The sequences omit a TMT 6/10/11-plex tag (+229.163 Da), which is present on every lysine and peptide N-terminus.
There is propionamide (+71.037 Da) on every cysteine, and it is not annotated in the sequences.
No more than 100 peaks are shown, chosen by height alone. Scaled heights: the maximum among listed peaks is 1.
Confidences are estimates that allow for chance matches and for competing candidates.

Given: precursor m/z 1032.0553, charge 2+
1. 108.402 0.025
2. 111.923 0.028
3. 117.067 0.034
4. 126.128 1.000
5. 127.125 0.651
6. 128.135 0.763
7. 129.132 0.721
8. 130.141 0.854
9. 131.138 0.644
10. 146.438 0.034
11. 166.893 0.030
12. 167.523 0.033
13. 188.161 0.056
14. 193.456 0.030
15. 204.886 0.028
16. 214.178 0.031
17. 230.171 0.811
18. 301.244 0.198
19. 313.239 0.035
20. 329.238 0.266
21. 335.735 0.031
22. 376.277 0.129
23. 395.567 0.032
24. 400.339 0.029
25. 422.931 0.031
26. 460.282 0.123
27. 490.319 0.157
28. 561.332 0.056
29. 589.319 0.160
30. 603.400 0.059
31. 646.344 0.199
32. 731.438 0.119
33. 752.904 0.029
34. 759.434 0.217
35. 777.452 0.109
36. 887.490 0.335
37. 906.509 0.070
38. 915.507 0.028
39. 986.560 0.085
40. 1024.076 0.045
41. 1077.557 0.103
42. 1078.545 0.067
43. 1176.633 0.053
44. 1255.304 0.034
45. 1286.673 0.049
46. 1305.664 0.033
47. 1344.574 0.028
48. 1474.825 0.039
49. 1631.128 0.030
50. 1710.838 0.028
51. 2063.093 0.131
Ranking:
#1 VMEGLQVGNECLNK (firm, 99%)
Modifications: only the fixed ones
Formula: C82[13C]8H153N21[15N]2O27S2
Error: +0.2 ppm
Share of listed intensity explained: 89%
Bonds covered: 12 of 13
From protein: Charged multivesicular body protein 6 (Chmp6, P0C0A3)
Species: Mus musculus
Explained peaks:
y1 376.277
y2 490.319
y3 603.400
y4 777.452
y5 906.509
y7 1077.557
y8 1176.633
b1 329.238
b2 460.282
b3 589.319
b4 646.344
b5 759.434
b6 887.490
b7 986.560
b10 1286.673
a1 301.244
a3 561.332
a5 731.438
intact tag 230.171
reporter ion 126.128
reporter ion 127.125
reporter ion 128.135
reporter ion 129.132
reporter ion 130.141
reporter ion 131.138

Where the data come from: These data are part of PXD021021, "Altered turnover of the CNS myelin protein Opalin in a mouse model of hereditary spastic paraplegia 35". Sample source (organism): Mus musculus. Conditions of this sample: material: brain myelin; mixed conditions: wild type and FA2H knockout at 6, 13 and 17 months. The digestion used trypsin. MS instrument: LTQ Orbitrap Velos. Fragments with a clear isotope pattern were recalculated as singly charged ions.